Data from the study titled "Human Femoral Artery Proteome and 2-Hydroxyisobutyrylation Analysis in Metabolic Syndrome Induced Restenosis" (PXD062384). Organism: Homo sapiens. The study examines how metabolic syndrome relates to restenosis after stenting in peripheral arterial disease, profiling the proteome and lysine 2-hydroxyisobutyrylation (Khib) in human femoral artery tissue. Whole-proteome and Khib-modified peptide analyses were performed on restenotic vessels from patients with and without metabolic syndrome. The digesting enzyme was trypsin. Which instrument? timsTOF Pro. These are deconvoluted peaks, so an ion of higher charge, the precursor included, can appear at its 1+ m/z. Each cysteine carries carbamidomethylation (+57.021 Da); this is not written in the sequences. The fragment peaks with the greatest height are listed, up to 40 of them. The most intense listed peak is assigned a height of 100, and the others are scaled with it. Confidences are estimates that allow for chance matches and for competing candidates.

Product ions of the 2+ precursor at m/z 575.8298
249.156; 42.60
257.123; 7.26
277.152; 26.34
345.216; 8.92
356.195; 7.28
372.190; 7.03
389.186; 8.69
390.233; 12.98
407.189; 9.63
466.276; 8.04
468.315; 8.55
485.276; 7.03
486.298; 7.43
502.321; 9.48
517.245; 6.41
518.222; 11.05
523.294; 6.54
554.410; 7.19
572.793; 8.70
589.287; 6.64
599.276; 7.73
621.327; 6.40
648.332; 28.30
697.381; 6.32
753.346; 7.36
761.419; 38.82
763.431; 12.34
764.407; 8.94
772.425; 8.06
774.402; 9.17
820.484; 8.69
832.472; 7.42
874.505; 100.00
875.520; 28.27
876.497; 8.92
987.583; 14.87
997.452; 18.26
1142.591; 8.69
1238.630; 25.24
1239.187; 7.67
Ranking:
1. YLILLQEMK, probability 99%
Elemental formula: C54H91N11O14S; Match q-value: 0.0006; Protein match: TBC1 domain family member 2B (TBC1D2B, Q9UPU7); Position in protein: 542-550
Peak assignments:
- a2, 249.16
- b2, 277.15
- y3-H2O, 389.19
- b3, 390.23
- y3, 407.19
- internal ILLQ, 468.32
- y4-H2O, 517.25
- y4-NH3, 518.22
- y5, 648.33
- y6, 761.42
- y7, 874.51
- y8, 987.58